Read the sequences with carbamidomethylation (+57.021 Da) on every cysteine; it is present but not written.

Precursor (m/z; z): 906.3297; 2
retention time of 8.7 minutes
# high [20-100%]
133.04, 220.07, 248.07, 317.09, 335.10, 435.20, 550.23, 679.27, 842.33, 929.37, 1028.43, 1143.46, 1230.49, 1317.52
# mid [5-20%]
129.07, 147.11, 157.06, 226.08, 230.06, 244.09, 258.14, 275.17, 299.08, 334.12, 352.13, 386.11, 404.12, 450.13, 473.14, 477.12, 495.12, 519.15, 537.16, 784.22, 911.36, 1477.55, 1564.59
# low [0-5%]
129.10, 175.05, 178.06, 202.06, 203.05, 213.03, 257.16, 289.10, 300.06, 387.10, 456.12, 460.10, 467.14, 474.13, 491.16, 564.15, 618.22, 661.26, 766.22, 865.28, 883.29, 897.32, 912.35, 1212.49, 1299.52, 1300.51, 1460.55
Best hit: CSSCSSDVSYEDCQK [99%]
Modified residues: only the fixed ones | Formula: C68H106N20O32S3 | Theoretical neutral mass: 1810.6444 Da | Share of listed intensity explained: 83% | Bond coverage: 13 of 14 | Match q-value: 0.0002 | Neutral mass: 1810.645 Da
Fragment assignments: y7 = 929.37; b2 = 248.07; y11 = 1317.52; b3-H2O = 317.09; y10 = 1230.49; y8 = 1028.43; y4 = 550.23; y6 = 842.33; y5 = 679.27; b3 = 335.10; y3 = 435.20; a2 = 220.07; y9 = 1143.46; a1 = 133.04; y13 = 1564.59; y12 = 1477.55; b2-H2O = 230.06; b7 = 784.22; b4-H2O = 477.12; int(CSSD) = 450.13; int(DCQ) = 404.12; y2 = 275.17; y1 = 147.11; y2-NH3 = 258.14; y7-H2O = 911.36; y7-NH3 = 912.35; b7-H2O = 766.22; y1-H2O = 129.10; b8 = 883.29; precursor-H2O²⁺ = 897.32; y5-H2O = 661.26; int(CQ) = 289.10; y2-H2O = 257.16; y11-H2O M+1 = 1300.51; b8-H2O = 865.28; y11-H2O = 1299.52; y10-H2O = 1212.49; b5-H2O = 564.15

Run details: Digestion protease: trypsin. Which fragmentation method? HCD.